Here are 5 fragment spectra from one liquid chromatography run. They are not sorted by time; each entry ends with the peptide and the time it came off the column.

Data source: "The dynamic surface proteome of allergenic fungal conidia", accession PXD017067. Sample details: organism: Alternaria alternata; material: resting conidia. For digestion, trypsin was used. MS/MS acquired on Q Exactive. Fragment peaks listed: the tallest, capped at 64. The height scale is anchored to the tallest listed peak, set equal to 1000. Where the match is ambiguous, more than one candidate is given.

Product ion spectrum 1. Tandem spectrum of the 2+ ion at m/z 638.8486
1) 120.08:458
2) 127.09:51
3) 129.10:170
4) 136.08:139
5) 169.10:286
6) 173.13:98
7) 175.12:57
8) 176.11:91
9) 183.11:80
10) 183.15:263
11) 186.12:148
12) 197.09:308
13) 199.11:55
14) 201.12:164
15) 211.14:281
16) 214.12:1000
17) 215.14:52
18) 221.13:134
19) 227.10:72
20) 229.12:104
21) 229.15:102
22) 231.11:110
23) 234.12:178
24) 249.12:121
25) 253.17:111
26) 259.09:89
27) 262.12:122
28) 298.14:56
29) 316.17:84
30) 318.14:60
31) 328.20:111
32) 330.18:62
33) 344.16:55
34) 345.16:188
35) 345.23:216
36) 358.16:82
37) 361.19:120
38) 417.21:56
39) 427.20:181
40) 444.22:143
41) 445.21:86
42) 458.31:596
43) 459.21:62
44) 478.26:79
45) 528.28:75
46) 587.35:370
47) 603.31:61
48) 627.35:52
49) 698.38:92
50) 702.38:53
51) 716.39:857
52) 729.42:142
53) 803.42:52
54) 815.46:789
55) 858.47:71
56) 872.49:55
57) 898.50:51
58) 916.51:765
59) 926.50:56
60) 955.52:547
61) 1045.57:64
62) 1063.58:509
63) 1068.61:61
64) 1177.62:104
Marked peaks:
345.23 y3 +RGL
458.31 y4 +I
587.35 y5 +E
716.39 y6 +E
815.46 y7 +V
916.51 y8 +T
1063.58 y9 +F
1177.62 y10 +N
214.12 b2 +VN
361.19 b3 +F
328.20 y3-NH3
698.38 y6-H2O
898.50 y8-H2O
1045.57 y9-H2O
197.09 b2-NH3
344.16 b3-NH3
444.22 b4-H2O
445.21 b4-NH3
186.12 a2
173.13 internal TV-CO
183.11 internal TV-H2O
201.12 internal TV
221.13 internal FT-CO
229.12 internal VE
231.11 internal FT-H2O
234.12 internal NF-CO
249.12 internal FT
259.09 internal EE
262.12 internal NF
358.16 internal VEE
459.21 internal TVEE
528.28 internal EEIR
120.08 imm(F)
Match: VNFTVEEIRGL (high, 99%)
RT (min): 41.1

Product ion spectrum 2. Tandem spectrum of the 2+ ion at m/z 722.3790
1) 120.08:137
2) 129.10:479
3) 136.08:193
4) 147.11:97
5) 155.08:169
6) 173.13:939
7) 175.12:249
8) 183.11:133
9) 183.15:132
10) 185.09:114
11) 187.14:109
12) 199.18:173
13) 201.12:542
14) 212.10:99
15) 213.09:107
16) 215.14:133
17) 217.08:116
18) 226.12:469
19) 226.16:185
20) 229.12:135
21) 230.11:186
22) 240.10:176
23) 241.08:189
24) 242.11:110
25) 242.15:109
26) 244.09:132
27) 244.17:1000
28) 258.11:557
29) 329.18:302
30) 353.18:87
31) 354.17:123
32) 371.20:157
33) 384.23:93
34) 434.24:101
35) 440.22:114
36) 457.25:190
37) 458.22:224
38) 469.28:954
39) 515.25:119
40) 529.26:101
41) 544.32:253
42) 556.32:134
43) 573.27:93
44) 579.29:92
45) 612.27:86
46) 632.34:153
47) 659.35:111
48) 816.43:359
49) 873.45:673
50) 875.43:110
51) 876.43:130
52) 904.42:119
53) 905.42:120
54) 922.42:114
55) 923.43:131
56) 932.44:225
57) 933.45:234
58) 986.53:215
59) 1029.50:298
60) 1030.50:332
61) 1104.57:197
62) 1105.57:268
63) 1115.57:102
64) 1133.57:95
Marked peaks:
147.11 y1 +K
244.17 y2 +P
469.28 y4 +PQ
632.34 y5 +Y
816.43 y7 +PS
873.45 y8 +G
986.53 y9 +L
1115.57 y10 +E
201.12 b2 +SI
329.18 b3 +Q
458.22 b4 +E
129.10 y1-H2O
226.16 y2-H2O
183.11 b2-H2O
173.13 a2
155.08 internal GP
185.09 internal PS
226.12 internal PQ
230.11 internal QE-CO
240.10 internal QE-H2O
242.11 internal GPS
242.15 internal IQ
258.11 internal QE
573.27 internal PSYPQ
136.08 imm(Y)
Match: SIQELGPSYPQPK (high, 99%)
RT (min): 27.3

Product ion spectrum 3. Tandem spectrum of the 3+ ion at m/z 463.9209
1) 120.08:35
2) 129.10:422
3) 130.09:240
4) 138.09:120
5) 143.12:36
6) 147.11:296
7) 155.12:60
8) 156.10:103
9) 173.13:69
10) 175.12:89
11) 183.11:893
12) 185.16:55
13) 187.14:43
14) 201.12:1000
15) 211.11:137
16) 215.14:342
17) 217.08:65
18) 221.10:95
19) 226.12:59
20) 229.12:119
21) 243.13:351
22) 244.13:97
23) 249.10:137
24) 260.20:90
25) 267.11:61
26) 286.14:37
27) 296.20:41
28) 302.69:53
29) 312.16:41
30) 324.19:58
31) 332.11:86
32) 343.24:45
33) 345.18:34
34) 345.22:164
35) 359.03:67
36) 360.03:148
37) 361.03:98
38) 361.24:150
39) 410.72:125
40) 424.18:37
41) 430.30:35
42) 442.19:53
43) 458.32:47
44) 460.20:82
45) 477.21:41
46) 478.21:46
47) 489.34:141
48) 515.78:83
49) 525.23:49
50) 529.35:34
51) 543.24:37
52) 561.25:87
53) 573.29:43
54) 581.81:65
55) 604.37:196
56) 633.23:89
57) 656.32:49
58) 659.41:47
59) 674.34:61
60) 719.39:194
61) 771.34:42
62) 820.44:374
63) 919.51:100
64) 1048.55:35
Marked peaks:
147.11 y1 +K
260.20 y2 +L
361.24 y3 +T
489.34 y4 +K
604.37 y5 +D
302.69 y5 2+
719.39 y6 +D
820.44 y7 +T
410.72 y7 2+
919.51 y8 +V
1048.55 y9 +E
229.12 b2 +EV
129.10 y1-H2O
130.09 y1-NH3
343.24 y3-H2O
515.78 y9-H2O 2+
211.11 b2-H2O
324.19 b3-H2O
201.12 a2
187.14 internal TL-CO
215.14 internal TL
217.08 internal TD
243.13 internal IE
244.13 internal DK
332.11 internal TDD
345.18 internal DKT
460.20 internal TDDK
Match: EVIEVTDDKTLK (high, 99%)
RT (min): 21.2

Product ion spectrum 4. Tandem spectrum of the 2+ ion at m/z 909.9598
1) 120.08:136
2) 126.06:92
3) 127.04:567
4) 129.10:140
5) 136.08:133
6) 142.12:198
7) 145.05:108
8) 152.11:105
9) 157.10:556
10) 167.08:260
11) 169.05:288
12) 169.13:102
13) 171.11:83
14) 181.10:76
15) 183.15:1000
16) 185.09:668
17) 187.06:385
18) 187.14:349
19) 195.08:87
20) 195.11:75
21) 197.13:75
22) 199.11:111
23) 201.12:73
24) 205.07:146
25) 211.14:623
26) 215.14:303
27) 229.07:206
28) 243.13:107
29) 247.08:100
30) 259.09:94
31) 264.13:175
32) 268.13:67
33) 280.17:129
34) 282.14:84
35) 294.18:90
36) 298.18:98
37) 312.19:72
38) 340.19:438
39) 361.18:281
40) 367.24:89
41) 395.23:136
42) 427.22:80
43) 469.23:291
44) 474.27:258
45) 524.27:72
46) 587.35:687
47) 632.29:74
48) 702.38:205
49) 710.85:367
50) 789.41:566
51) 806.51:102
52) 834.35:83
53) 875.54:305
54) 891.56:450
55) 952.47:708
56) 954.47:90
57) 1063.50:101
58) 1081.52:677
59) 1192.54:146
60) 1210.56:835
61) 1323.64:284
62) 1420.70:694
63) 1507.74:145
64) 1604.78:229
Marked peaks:
361.18 y3 +REG
474.27 y4 +L
587.35 y5 +I
702.38 y6 +D
789.41 y7 +S
952.47 y8 +Y
1081.52 y9 +E
1210.56 y10 +E
1323.64 y11 +L
1420.70 y12 +P
710.85 y12 2+
1507.74 y13 +S
1604.78 y14 +P
215.14 b2 +LT
312.19 b3 +P
1063.50 y9-H2O
1192.54 y10-H2O
197.13 b2-H2O
294.18 b3-H2O
187.14 a2
157.10 internal PS-CO
167.08 internal PS-H2O
171.11 internal TP-CO
181.10 internal TP-H2O
183.15 internal PL-CO
185.09 internal PS
199.11 internal TP
211.14 internal PL
243.13 internal LE
259.09 internal EE
264.13 internal PSP-H2O
280.17 internal SPL-H2O
282.14 internal PSP
298.18 internal SPL
340.19 internal PLE
395.23 internal PSPL
427.22 internal SPLE
469.23 internal PLEE
524.27 internal PSPLE
136.08 imm(Y)
Match: LTPSPLEEYSDILREG (high, 99%)
RT (min): 46.8

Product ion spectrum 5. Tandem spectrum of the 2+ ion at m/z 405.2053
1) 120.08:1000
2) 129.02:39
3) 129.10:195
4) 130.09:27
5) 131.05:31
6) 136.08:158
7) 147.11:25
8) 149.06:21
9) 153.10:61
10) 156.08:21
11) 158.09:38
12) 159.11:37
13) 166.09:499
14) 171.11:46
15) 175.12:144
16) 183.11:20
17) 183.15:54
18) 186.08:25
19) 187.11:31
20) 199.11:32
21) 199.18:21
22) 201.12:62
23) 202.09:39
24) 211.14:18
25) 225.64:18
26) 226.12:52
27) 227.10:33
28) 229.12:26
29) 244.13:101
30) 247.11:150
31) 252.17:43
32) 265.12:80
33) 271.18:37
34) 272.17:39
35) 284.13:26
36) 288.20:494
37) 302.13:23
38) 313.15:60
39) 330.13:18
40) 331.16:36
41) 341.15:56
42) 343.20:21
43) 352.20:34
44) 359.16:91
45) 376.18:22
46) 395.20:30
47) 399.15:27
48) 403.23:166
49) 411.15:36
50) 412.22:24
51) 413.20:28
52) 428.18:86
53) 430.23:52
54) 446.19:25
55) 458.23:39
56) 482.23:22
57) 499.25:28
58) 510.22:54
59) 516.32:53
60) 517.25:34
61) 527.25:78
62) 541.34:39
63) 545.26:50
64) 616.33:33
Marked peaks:
166.09 y1 +F
244.13 b2 +KD
359.16 b3 +D
458.23 b4 +V
545.26 b5 +S
226.12 b2-H2O
227.10 b2-NH3
341.15 b3-H2O
527.25 b5-H2O
331.16 a3
430.23 a4
159.11 internal VS-CO
187.11 internal VS
284.13 internal DVS-H2O
302.13 internal DVS
330.13 internal DDV
120.08 imm(F)
Match: KDDVSVF (fairly high, 95%)
RT (min): 24.7